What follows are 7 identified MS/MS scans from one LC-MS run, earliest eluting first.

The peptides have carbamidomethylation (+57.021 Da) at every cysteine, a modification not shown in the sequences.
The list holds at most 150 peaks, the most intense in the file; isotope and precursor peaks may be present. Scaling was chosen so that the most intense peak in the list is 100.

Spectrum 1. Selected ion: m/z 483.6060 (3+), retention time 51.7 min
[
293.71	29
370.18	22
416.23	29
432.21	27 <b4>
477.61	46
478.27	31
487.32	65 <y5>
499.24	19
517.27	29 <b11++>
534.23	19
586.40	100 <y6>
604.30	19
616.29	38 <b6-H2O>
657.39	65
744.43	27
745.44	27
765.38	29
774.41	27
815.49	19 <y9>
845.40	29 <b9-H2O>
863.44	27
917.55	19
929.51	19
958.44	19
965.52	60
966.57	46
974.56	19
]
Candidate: TSKDTTASAVAVGLK
Confidence: 0.90
Error: +5.5 ppm; Matched intensity: 34%; Backbone bonds with an ion: 5 of 14; Observed mass: 1447.796 Da

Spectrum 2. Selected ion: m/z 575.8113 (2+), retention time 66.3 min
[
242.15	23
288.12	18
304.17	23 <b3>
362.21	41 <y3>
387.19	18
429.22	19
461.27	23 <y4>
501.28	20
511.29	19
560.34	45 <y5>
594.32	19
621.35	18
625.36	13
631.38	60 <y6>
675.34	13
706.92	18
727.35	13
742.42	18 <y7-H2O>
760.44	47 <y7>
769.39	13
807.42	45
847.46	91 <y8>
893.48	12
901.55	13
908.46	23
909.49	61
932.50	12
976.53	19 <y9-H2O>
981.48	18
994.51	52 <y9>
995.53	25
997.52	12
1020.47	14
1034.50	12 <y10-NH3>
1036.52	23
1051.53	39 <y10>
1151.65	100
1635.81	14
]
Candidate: VGFSEAVVQSK
Confidence: 0.99
Error: +4.4 ppm; Matched intensity: 44%; Backbone bonds with an ion: 8 of 10; Observed mass: 1149.608 Da

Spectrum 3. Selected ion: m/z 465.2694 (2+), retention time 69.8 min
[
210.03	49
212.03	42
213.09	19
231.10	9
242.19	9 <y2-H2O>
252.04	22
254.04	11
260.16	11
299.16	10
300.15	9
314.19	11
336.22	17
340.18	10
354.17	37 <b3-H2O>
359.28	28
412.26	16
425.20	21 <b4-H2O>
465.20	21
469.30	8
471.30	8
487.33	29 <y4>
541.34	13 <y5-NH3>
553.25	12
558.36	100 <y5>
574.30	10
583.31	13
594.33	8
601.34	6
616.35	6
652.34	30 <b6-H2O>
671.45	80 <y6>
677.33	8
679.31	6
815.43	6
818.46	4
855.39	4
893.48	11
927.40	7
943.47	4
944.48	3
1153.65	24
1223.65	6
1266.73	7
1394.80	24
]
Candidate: EELAQVLK
Confidence: 0.90
Error: +1.4 ppm; Matched intensity: 40%; Backbone bonds with an ion: 3 of 7; Observed mass: 928.524 Da

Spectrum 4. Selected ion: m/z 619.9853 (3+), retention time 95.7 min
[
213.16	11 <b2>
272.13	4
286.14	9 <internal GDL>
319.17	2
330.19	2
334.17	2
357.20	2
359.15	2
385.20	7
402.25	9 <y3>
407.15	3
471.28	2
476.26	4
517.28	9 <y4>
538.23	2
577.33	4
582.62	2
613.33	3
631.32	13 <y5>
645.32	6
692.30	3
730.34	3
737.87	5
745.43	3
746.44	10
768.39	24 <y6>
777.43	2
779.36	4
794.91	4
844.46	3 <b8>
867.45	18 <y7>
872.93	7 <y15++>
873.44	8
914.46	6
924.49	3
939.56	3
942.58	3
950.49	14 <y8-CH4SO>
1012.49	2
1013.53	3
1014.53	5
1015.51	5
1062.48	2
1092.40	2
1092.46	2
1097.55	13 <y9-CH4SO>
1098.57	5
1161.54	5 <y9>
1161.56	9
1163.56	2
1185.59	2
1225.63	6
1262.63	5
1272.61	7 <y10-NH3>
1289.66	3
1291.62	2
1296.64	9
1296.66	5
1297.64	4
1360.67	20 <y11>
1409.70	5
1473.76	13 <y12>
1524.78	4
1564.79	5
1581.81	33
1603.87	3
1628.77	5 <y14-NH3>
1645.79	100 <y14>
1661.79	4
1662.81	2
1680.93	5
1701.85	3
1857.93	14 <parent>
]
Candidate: IVGDLAQFM[Oxidation]VHNDLNR
Confidence: 0.99
Error: +7.4 ppm; Matched intensity: 54%; Backbone bonds with an ion: 11 of 15; Observed mass: 1856.934 Da

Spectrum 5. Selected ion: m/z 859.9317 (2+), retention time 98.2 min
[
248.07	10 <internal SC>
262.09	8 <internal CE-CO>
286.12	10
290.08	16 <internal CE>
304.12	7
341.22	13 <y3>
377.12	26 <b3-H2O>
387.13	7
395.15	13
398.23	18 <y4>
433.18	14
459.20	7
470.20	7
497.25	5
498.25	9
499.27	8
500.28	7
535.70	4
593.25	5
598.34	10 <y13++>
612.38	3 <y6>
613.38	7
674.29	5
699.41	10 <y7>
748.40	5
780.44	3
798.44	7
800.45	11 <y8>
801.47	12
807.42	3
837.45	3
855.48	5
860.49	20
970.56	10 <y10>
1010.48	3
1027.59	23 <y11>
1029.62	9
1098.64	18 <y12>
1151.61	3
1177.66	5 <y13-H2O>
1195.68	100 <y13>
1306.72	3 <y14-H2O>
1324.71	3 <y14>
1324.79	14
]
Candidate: FSCEPAGGLTSLTGPPK
Confidence: 0.99
Error: +8.3 ppm; Matched intensity: 59%; Backbone bonds with an ion: 10 of 16; From protein: NADH dehydrogenase [ubiquinone] flavoprotein 2, mitochondrial (ndufv2.L, A0A1L8FYH9); Observed mass: 1717.849 Da

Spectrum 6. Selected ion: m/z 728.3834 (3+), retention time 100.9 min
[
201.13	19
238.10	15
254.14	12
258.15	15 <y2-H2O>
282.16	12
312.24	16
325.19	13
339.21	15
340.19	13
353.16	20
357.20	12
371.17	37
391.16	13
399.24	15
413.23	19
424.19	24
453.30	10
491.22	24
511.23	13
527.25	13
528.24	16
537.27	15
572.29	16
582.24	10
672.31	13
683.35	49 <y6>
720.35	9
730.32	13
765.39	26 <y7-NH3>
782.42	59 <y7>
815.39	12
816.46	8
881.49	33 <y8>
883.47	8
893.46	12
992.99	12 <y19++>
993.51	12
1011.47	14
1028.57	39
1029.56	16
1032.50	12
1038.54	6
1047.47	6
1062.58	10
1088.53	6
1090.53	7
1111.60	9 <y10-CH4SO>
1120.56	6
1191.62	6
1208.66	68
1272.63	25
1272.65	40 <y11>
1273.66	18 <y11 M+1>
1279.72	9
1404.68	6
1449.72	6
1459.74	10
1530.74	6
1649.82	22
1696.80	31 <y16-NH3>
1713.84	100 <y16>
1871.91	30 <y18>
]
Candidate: VVISAPSADAPM[Oxidation]FVVGVNHEK
Confidence: 0.90
Error: +8.8 ppm; Matched intensity: 37%; Backbone bonds with an ion: 7 of 20; Observed mass: 2182.128 Da

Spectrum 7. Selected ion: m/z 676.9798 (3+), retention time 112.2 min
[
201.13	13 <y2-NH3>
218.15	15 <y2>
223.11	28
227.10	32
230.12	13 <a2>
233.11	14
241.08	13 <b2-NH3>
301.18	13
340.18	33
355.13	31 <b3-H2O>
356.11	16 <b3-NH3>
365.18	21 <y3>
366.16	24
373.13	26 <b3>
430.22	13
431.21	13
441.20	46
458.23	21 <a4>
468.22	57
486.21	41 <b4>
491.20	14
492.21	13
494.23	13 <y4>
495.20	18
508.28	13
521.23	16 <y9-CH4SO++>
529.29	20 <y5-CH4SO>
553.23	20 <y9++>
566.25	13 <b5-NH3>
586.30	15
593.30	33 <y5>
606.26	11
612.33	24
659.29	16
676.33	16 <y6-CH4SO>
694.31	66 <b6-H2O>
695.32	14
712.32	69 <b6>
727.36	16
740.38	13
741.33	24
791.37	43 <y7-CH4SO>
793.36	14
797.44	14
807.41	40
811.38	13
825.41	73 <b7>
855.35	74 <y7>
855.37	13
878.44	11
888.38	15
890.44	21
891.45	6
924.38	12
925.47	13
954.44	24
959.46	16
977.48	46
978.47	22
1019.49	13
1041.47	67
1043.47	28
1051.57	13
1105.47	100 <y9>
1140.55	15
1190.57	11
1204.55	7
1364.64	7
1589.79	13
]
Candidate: QEDIPELVSYDM[Oxidation]VEM[Oxidation]AK
Confidence: 0.99
Error: +5.3 ppm; Matched intensity: 45%; Backbone bonds with an ion: 10 of 16; From protein: Protein FAM162A isoform X1 (LOC108709281, A0A1L8H5J9); Observed mass: 2027.918 Da

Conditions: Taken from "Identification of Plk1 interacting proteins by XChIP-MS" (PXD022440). The sample was prepared from Xenopus laevis. The sample: material: chromatin immunoprecipitate from sperm nuclei replicated in egg extract; extract: formaldehyde cross-linked chromatin immunoprecipitation, in-gel tryptic digest. The protease used was trypsin. Run on TripleTOF 4600.